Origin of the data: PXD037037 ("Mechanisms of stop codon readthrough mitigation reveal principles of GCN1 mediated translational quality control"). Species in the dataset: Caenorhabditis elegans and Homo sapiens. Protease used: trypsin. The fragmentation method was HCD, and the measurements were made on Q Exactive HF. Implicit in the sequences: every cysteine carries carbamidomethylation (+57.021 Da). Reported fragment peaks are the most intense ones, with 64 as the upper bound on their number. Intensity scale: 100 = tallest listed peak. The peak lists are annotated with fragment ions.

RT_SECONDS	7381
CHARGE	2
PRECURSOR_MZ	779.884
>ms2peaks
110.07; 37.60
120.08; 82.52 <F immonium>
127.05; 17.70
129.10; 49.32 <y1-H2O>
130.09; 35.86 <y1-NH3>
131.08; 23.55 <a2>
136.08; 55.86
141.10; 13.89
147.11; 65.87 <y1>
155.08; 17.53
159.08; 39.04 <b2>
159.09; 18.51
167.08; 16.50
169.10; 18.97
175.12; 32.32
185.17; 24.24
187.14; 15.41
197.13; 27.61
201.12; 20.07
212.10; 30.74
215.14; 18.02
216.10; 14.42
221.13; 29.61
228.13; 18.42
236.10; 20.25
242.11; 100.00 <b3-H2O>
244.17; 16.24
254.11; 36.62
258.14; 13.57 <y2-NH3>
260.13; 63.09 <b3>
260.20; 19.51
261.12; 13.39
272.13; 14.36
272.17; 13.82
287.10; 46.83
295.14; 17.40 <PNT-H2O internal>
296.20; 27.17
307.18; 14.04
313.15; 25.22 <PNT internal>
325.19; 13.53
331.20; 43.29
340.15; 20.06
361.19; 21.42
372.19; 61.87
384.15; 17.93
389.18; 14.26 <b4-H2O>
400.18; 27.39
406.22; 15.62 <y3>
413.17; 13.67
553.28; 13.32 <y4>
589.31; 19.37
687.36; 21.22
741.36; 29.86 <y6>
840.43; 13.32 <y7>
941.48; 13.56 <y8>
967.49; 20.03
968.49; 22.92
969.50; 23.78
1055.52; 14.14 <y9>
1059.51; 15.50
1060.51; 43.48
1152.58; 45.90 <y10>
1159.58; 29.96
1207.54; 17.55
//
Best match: SATFPNTVTSFMQK (confidence 99%)
PTMs: none | Elemental formula: C69H107N17O22S | Cleavages seen: 10 of 13 | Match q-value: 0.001 | Species: Caenorhabditis elegans | Measured neutral mass: 1557.753 Da | Order not shown by the fragments: S1-A2, T9-S10, M12-Q13